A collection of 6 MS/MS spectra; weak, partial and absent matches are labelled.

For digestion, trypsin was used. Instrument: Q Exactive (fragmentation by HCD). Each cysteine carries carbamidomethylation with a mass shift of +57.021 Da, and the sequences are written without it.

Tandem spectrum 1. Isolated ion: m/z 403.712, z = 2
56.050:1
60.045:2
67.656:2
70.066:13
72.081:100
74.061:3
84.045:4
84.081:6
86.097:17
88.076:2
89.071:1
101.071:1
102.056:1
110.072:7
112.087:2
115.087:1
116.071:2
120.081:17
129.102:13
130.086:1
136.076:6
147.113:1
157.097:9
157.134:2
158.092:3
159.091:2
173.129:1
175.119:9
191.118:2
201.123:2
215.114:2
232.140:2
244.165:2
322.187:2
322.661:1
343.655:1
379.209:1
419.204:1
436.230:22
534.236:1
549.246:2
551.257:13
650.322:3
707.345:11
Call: VGVDGFGR
Confidence in the match: 0.50
Alternatives: VVGDGFGR (confidence 0.25)
Marked peaks (top candidate):
56.050:1 [n/a]
60.045:2 [n/a]
67.656:2 [n/a]
70.066:13 [n/a]
72.081:100 [immonium V]
74.061:3 [n/a]
84.045:4 [n/a]
84.081:6 [n/a]
86.097:17 [n/a]
88.076:2 [n/a]
89.071:1 [n/a]
101.071:1 [n/a]
102.056:1 [n/a]
110.072:7 [n/a]
112.087:2 [immonium R-NH3]
115.087:1 [n/a]
116.071:2 [n/a]
120.081:17 [immonium F]
129.102:13 [a2]
130.086:1 [n/a]
136.076:6 [n/a]
147.113:1 [n/a]
157.097:9 [b2]
157.134:2 [n/a]
158.092:3 [y1-NH3]
159.091:2 [n/a]
173.129:1 [n/a]
175.119:9 [y1]
191.118:2 [n/a]
201.123:2 [n/a]
215.114:2 [y2-NH3]
232.140:2 [y2]
244.165:2 [n/a]
322.187:2 [n/a]
322.661:1 [n/a]
343.655:1 [n/a]
379.209:1 [y3]
419.204:1 [y4-NH3]
436.230:22 [y4]
534.236:1 [n/a]
549.246:2 [n/a]
551.257:13 [y5]
650.322:3 [y6]
707.345:11 [y7]

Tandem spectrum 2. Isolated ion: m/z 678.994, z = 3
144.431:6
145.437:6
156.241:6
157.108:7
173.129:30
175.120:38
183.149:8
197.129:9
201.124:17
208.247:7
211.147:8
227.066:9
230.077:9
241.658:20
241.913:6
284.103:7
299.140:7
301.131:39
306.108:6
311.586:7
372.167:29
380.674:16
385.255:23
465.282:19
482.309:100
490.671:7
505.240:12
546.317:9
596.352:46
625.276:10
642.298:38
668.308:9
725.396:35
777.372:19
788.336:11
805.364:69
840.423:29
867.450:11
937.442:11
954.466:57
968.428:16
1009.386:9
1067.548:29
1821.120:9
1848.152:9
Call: YHAVGNYYLNDENPPLR
Confidence in the match: 0.99
Marked peaks:
144.431:6 [n/a]
145.437:6 [n/a]
156.241:6 [n/a]
157.108:7 [y1-H2O]
173.129:30 [n/a]
175.120:38 [y1]
183.149:8 [PL-CO internal]
197.129:9 [n/a]
201.124:17 [n/a]
208.247:7 [n/a]
211.147:8 [PL internal]
227.066:9 [n/a]
230.077:9 [ND internal]
241.658:20 [y4(2+)]
241.913:6 [n/a]
284.103:7 [n/a]
299.140:7 [n/a]
301.131:39 [b2]
306.108:6 [n/a]
311.586:7 [n/a]
372.167:29 [b3]
380.674:16 [n/a]
385.255:23 [y3]
465.282:19 [y4-NH3]
482.309:100 [y4]
490.671:7 [n/a]
505.240:12 [n/a]
546.317:9 [n/a]
596.352:46 [y5]
625.276:10 [b6-NH3]
642.298:38 [b6]
668.308:9 [n/a]
725.396:35 [y6]
777.372:19 [a7]
788.336:11 [b7-NH3]
805.364:69 [b7]
840.423:29 [y7]
867.450:11 [n/a]
937.442:11 [y8-NH3]
954.466:57 [y8]
968.428:16 [b8]
1009.386:9 [n/a]
1067.548:29 [y9]
1821.120:9 [n/a]
1848.152:9 [n/a]

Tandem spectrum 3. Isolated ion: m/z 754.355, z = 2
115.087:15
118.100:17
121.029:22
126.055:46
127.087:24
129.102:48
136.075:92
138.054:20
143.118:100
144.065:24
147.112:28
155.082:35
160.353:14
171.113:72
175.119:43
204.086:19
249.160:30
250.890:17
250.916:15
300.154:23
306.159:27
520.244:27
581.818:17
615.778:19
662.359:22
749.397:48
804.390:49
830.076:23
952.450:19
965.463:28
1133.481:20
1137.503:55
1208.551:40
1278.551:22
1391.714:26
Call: AVEAGDSESGVTVMR
Confidence in the match: 0.99
Marked peaks:
115.087:15 [n/a]
118.100:17 [n/a]
121.029:22 [n/a]
126.055:46 [n/a]
127.087:24 [n/a]
129.102:48 [n/a]
136.075:92 [n/a]
138.054:20 [n/a]
143.118:100 [a2]
144.065:24 [n/a]
147.112:28 [n/a]
155.082:35 [n/a]
160.353:14 [n/a]
171.113:72 [b2]
175.119:43 [y1]
204.086:19 [n/a]
249.160:30 [n/a]
250.890:17 [n/a]
250.916:15 [n/a]
300.154:23 [b3]
306.159:27 [y2]
520.244:27 [n/a]
581.818:17 [n/a]
615.778:19 [n/a]
662.359:22 [y6]
749.397:48 [y7]
804.390:49 [n/a]
830.076:23 [n/a]
952.450:19 [n/a]
965.463:28 [y9]
1133.481:20 [n/a]
1137.503:55 [y11]
1208.551:40 [y12]
1278.551:22 [n/a]
1391.714:26 [n/a]

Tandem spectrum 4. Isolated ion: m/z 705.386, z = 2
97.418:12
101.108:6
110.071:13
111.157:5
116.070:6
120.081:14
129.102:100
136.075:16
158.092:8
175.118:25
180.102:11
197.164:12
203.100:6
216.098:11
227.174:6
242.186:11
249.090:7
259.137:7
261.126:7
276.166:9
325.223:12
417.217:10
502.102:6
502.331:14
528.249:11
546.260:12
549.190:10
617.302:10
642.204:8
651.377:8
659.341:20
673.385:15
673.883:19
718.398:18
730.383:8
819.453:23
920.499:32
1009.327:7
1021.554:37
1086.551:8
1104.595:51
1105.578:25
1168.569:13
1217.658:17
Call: KLM(ox)TTTSELITR
Confidence in the match: 0.99
Marked peaks:
97.418:12 [n/a]
101.108:6 [a1]
110.071:13 [n/a]
111.157:5 [n/a]
116.070:6 [n/a]
120.081:14 [n/a]
129.102:100 [n/a]
136.075:16 [n/a]
158.092:8 [y1-NH3]
175.118:25 [y1]
180.102:11 [n/a]
197.164:12 [n/a]
203.100:6 [n/a]
216.098:11 [n/a]
227.174:6 [n/a]
242.186:11 [b2]
249.090:7 [n/a]
259.137:7 [y2-NH3]
261.126:7 [n/a]
276.166:9 [y2]
325.223:12 [b3-CH4SO]
417.217:10 [n/a]
502.102:6 [n/a]
502.331:14 [y4]
528.249:11 [n/a]
546.260:12 [n/a]
549.190:10 [n/a]
617.302:10 [n/a]
642.204:8 [n/a]
651.377:8 [n/a]
659.341:20 [n/a]
673.385:15 [parent-CH4SO(2+)]
673.883:19 [parent-CH4SO(2+) isotope]
718.398:18 [y6]
730.383:8 [n/a]
819.453:23 [y7]
920.499:32 [y8]
1009.327:7 [n/a]
1021.554:37 [y9]
1086.551:8 [n/a]
1104.595:51 [n/a]
1105.578:25 [n/a]
1168.569:13 [y10]
1217.658:17 [b11-H2O]

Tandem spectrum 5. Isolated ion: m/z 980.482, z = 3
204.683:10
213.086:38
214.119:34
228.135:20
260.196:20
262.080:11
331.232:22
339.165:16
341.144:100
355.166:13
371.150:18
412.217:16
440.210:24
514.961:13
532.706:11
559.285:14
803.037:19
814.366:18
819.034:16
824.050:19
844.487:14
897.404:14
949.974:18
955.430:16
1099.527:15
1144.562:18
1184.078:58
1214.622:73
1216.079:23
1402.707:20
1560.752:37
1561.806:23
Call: VNPDQVQYINAHGTSTPTGDLAEAEAIK
Confidence in the match: 0.90
Marked peaks:
204.683:10 [n/a]
213.086:38 [n/a]
214.119:34 [b2]
228.135:20 [n/a]
260.196:20 [y2]
262.080:11 [n/a]
331.232:22 [y3]
339.165:16 [n/a]
341.144:100 [PDQ internal]
355.166:13 [n/a]
371.150:18 [n/a]
412.217:16 [n/a]
440.210:24 [PDQV internal]
514.961:13 [n/a]
532.706:11 [n/a]
559.285:14 [y11(2+)]
803.037:19 [n/a]
814.366:18 [n/a]
819.034:16 [n/a]
824.050:19 [n/a]
844.487:14 [y8]
897.404:14 [n/a]
949.974:18 [n/a]
955.430:16 [n/a]
1099.527:15 [n/a]
1144.562:18 [n/a]
1184.078:58 [n/a]
1214.622:73 [y12]
1216.079:23 [n/a]
1402.707:20 [y14]
1560.752:37 [y16]
1561.806:23 [n/a]

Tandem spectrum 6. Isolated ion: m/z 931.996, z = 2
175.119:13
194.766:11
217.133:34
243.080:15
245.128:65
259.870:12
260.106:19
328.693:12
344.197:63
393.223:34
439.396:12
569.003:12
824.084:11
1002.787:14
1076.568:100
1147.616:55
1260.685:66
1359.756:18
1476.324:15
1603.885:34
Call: MQPFVIAPSILSADFAR
Confidence in the match: 0.90
Marked peaks:
175.119:13 [y1]
194.766:11 [n/a]
217.133:34 [PF-CO internal]
243.080:15 [b2-NH3]
245.128:65 [PF internal]
259.870:12 [n/a]
260.106:19 [b2]
328.693:12 [n/a]
344.197:63 [PFV internal]
393.223:34 [y3]
439.396:12 [n/a]
569.003:12 [n/a]
824.084:11 [n/a]
1002.787:14 [n/a]
1076.568:100 [y10]
1147.616:55 [y11]
1260.685:66 [y12]
1359.756:18 [y13]
1476.324:15 [n/a]
1603.885:34 [y15]